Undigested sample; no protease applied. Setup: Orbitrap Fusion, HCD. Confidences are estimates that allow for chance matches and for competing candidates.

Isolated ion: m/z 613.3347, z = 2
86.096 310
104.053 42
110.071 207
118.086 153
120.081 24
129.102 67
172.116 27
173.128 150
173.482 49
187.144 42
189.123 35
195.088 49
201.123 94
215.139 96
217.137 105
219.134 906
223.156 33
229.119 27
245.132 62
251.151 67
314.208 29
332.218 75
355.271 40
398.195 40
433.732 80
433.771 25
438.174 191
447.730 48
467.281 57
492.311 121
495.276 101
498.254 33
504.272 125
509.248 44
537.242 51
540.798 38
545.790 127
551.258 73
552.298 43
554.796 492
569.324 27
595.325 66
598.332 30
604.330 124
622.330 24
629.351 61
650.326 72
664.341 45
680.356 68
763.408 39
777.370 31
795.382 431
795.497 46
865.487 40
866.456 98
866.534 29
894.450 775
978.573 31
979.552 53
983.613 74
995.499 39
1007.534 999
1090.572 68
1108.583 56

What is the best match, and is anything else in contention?
1) MLLHGQDVITV, 0.99

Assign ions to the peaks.
118.086 is y1 | 219.134 is y2 | 332.218 is y3 | 245.132 is b2 | 495.276 is b4 | 552.298 is b5 | 680.356 is b6 | 795.382 is b7 | 398.195 is b7^2 | 894.450 is b8 | 447.730 is b8^2 | 1007.534 is b9 | 504.272 is b9^2 | 1108.583 is b10 | 554.796 is b10^2 | 201.123 is y2-H2O | 314.208 is y3-H2O | 777.370 is b7-H2O | 1090.572 is b10-H2O | 545.790 is b10-H2O^2 | 217.137 is a2 | 467.281 is a4 | 866.456 is a8 | 604.330 is p-H2O^2 | 187.144 is IT-CO internal | 195.088 is HG internal | 215.139 is IT internal | 223.156 is LH-CO internal | 251.151 is LH internal | 438.174 is HGQD internal | 86.096 is imm. L/I | 104.053 is imm. M | 110.071 is imm. H

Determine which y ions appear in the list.
y1, y2 and y3.